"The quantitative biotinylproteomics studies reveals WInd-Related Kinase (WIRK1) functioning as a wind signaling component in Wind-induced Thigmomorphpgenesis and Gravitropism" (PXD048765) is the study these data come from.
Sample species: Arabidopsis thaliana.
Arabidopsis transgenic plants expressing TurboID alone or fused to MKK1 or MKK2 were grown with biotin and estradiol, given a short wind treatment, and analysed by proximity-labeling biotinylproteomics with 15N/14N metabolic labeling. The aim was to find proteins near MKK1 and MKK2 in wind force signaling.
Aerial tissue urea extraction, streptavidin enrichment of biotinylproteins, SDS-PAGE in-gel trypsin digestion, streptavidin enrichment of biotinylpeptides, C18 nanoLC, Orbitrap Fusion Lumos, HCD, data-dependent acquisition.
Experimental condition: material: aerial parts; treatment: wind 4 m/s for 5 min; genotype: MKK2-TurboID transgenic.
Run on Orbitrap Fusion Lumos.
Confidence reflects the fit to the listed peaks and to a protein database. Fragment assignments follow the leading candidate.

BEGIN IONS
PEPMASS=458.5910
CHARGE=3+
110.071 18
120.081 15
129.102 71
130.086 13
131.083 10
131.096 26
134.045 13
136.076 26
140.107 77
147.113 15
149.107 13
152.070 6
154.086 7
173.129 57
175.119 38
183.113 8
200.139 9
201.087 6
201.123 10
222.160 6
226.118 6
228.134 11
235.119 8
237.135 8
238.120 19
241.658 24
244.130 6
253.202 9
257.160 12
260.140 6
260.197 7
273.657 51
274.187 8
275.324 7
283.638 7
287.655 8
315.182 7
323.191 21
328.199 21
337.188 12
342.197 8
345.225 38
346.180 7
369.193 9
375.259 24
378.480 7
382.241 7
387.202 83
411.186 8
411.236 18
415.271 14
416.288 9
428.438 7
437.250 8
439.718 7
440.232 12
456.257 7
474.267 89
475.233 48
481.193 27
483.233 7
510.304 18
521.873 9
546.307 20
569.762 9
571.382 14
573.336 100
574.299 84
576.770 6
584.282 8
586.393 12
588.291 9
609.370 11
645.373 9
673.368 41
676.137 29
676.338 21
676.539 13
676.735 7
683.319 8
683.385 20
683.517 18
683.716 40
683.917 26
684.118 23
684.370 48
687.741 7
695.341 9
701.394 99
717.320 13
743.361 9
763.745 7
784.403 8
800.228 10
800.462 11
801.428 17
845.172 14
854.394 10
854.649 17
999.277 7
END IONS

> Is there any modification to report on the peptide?
Yes, namely oxidation on M4.

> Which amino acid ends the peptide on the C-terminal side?
That is arginine (R).

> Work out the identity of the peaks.
175.119	y1 +R
274.187	y2 +V
345.225	y3 +A
474.267	y4 +E
573.336	y5 +V
701.394	y6 +Q
800.462	y7 +V
200.139	b2 +KA
328.199	b3 +Q
475.233	b4 +M[Oxidation]
238.120	b4++
574.299	b5 +V
287.655	b5++
673.368	b6 +V
337.188	b6++
801.428	b7 +Q
257.160	y2-NH3
456.257	y4-H2O
683.385	y6-H2O
684.370	y6-NH3
342.197	y6-H2O++
183.113	b2-NH3
411.236	b4-CH4SO
510.304	b5-CH4SO
609.370	b6-CH4SO
784.403	b7-NH3
546.307	a5
645.373	a6
346.180	internal-M[Oxidation]VV

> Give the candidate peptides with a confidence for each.
KAQM[Oxidation]VVQVEAVR, probability 99%

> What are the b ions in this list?
b2, b3, b4, b5, b6 and b7.